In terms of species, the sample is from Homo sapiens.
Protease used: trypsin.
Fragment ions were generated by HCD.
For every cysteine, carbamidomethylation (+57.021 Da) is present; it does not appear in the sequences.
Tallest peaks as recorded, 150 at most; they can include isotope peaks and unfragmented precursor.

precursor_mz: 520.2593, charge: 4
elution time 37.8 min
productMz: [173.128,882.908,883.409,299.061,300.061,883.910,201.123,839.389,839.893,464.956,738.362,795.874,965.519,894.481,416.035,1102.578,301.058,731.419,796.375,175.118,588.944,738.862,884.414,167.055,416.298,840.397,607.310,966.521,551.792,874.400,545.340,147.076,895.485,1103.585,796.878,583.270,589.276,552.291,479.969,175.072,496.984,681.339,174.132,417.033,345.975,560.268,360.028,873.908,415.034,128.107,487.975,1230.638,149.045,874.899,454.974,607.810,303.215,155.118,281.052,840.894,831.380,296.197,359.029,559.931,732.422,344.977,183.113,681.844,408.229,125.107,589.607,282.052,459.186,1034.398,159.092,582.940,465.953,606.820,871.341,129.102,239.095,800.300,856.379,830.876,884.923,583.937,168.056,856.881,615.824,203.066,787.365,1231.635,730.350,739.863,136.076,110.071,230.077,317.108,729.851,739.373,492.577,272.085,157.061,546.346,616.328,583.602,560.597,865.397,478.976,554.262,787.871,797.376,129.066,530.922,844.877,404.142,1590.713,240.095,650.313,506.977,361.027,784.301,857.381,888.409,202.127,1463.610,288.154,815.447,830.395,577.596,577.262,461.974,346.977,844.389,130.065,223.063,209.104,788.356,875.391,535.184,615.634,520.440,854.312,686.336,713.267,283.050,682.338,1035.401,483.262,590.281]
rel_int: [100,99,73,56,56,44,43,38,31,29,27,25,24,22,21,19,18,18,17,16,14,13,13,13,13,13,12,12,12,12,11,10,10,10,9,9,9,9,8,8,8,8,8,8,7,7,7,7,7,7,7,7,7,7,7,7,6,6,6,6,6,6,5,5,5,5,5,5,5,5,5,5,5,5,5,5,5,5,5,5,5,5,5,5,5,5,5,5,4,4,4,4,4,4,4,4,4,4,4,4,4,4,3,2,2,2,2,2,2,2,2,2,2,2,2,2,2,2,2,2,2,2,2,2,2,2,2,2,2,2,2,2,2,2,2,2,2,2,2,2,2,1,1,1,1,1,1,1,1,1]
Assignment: LSISSDNMQHAYWELKR
Est. probability: 99%
PTMs: none; Calculated mass: 2077.0051 Da; Mass error: +1.4 ppm; Protein match: 5-azacytidine-induced protein 2 (AZI2, Q9H6S1); Position in protein: 212-228; Residues whose order the peaks leave open: L1-S2
Fragment annotation:
- 175.118: y1
- 303.215: y2
- 416.298: y3
- 545.340: y4
- 731.419: y5
- 894.481: y6
- 965.519: y7
- 483.262: y7^2+
- 1102.578: y8
- 551.792: y8^2+
- 1230.638: y9
- 615.824: y9^2+
- 681.339: y10^2+
- 738.362: y11^2+
- 492.577: y11^3+
- 795.874: y12^2+
- 530.922: y12^3+
- 839.389: y13^2+
- 559.931: y13^3+
- 882.908: y14^2+
- 588.944: y14^3+
- 201.123: b2
- 888.409: b15^2+
- 606.820: y9-H2O^2+
- 607.310: y9-NH3^2+
- 729.851: y11-NH3^2+
- 787.365: y12-NH3^2+
- 830.395: y13-H2O^2+
- 830.876: y13-NH3^2+
- 873.908: y14-H2O^2+
- 874.400: y14-NH3^2+
- 183.113: b2-H2O
- 296.197: b3-H2O
- 173.128: a2
- 147.076: int(SS-CO)
- 157.061: int(SS-H2O)
- 175.072: int(SS)
- 203.066: int(SD)
- 209.104: int(HA)
- 230.077: int(DN)
- 288.154: int(SIS)
- 317.108: int(SDN)
- 404.142: int(SSDN)
- 110.071: imm(H)
- 136.076: imm(Y)
- 159.092: imm(W)
- 174.132: a2 isotope
- 202.127: b2 isotope
- 546.346: y4 isotope
- 552.291: y8^2+ isotope
- 560.268: y13^3+ isotope
- 589.276: y14^3+ isotope
- 589.607: y14^3+ 2nd isotope
- 607.810: y9-NH3^2+ isotope
- 616.328: y9^2+ isotope
- 681.844: y10^2+ isotope
- 730.350: y11-NH3^2+ isotope
- 732.422: y5 isotope
- 738.862: y11^2+ isotope
- 787.871: y12-NH3^2+ isotope
- 796.375: y12^2+ isotope
- 796.878: y12^2+ 2nd isotope
- 797.376: y12^2+ 3rd isotope
- 831.380: y13-NH3^2+ isotope
- 839.893: y13^2+ isotope
- 840.397: y13^2+ 2nd isotope
- 840.894: y13^2+ 3rd isotope
- 874.899: y14-NH3^2+ isotope
- 883.409: y14^2+ isotope
- 883.910: y14^2+ 2nd isotope
- 884.414: y14^2+ 3rd isotope
- 895.485: y6 isotope
- 966.521: y7 isotope
- 1103.585: y8 isotope
- 1231.635: y9 isotope